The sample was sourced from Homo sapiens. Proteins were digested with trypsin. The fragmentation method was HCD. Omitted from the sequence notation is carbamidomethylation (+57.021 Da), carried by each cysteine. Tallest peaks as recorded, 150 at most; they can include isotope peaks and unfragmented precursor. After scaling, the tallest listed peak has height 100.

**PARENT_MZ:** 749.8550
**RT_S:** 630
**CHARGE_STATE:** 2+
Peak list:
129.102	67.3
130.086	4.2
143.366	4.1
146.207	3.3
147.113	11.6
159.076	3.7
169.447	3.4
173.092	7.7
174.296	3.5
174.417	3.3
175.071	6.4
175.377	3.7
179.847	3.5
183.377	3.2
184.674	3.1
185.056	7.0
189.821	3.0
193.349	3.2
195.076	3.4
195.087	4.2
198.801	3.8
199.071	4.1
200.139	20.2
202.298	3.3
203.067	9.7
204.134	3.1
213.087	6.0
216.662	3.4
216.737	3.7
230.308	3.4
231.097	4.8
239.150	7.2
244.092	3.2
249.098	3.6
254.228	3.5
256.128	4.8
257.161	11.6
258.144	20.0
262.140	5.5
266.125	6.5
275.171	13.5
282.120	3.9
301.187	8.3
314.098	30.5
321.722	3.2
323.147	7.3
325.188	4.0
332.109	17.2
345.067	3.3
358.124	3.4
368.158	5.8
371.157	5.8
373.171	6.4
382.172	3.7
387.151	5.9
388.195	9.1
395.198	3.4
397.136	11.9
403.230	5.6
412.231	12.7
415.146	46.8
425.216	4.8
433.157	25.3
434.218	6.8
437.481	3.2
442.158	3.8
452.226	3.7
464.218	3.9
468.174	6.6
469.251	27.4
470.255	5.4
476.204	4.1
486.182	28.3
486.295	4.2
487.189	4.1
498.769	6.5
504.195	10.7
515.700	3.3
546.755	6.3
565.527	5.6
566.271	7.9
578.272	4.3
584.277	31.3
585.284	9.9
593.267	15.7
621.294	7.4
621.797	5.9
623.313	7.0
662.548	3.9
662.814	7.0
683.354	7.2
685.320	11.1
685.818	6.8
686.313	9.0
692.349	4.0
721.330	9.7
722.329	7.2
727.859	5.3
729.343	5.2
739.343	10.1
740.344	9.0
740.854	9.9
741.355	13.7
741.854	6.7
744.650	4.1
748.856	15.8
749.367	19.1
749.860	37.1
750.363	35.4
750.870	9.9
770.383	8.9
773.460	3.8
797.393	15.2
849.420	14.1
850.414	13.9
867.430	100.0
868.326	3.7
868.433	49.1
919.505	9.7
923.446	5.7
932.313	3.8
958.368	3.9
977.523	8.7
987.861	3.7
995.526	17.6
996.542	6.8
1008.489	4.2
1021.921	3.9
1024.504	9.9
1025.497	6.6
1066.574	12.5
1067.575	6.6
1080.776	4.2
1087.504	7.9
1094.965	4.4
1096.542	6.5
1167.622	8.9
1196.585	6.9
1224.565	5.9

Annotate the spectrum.
129.102  y1-H2O
130.086  y1-NH3
147.113  y1
173.092  int. TA
175.071  a2
185.056  b2-H2O
195.087  int. GH
200.139  int. AK
203.067  b2
213.087  int. ET-H2O
231.097  int. ET
257.161  y2-H2O
258.144  y2-NH3
266.125  int. HQ
275.171  y2
301.187  int. TAK
314.098  b3-H2O
323.147  int. GHQ
332.109  b3
395.198  y3-NH3
412.231  y3
415.146  b4-H2O
425.216  y8-H2O²⁺
433.157  b4
434.218  y8²⁺
452.226  y4-NH3
469.251  y4
470.255  y4 isotope
486.182  b5-H2O
487.189  b5-H2O isotope
504.195  b5
584.277  y5
585.284  y5 isotope
593.267  int. PSVN[Deamidated]GH
683.354  y6
692.349  y13²⁺
729.343  b7
740.854  precursor-H2O²⁺
741.355  precursor-NH3²⁺
741.854  precursor-NH3²⁺ isotope
749.860  precursor²⁺
750.363  precursor²⁺ isotope
750.870  precursor²⁺ 2nd isotope
770.383  y7
849.420  y8-H2O
867.430  y8
868.433  y8 isotope
977.523  y9-H2O
995.526  y9
1066.574  y10
1067.575  y10 isotope
1087.504  b11
1167.622  y11
1224.565  b12

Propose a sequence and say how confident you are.
DSETAKPSVN[Deamidated]GHQK
Confidence in the match: 90%

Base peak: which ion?
Peak at m/z 867.430, assigned y8: the last 8 residues (PSVNGHQK), charge 1+.

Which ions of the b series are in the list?
b2, b3, b4, b5, b7, b11 and b12.

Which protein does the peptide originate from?
Limb region 1 protein homolog (LMBR1, Q8WVP7), residues 475 to 488.

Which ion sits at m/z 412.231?
What appears at m/z 412.231 is y3, namely the last 3 residues (HQK), charge 1+.